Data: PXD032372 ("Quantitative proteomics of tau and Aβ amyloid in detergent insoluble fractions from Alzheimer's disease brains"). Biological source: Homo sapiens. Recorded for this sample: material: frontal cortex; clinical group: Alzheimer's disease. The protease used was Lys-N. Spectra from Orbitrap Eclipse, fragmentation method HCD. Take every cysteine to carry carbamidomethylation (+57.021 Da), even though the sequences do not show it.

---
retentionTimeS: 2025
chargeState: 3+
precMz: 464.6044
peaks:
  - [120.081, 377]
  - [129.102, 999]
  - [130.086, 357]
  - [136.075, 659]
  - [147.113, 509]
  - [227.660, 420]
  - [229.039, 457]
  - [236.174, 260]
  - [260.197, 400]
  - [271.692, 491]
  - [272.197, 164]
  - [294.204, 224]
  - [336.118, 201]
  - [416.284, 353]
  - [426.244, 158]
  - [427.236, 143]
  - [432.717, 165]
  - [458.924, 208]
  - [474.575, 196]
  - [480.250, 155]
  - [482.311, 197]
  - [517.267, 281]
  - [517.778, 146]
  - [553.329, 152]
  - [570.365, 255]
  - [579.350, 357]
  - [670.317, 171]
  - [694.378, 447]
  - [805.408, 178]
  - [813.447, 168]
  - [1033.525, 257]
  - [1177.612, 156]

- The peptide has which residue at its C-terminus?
  Lysine, written K.

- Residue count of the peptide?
  Peptide length = 12 residues.

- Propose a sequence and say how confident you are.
  KRTIAQDYGVLK
Assignment confidence: confident, 99%
Next best: none found

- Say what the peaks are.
  147.11: y1 +K
260.20: y2 +L
416.28: y4 +GV
579.35: y5 +Y
694.38: y6 +D
570.37: b5
813.45: b7 +QD
1033.53: b9 +YG
517.27: b9++
129.10: y1-H2O
130.09: y1-NH3
805.41: y7-NH3
482.31: b4-NH3
480.25: b8-NH3++
458.92: precursor-NH3+++
336.12: int. DYG
136.08: imm Y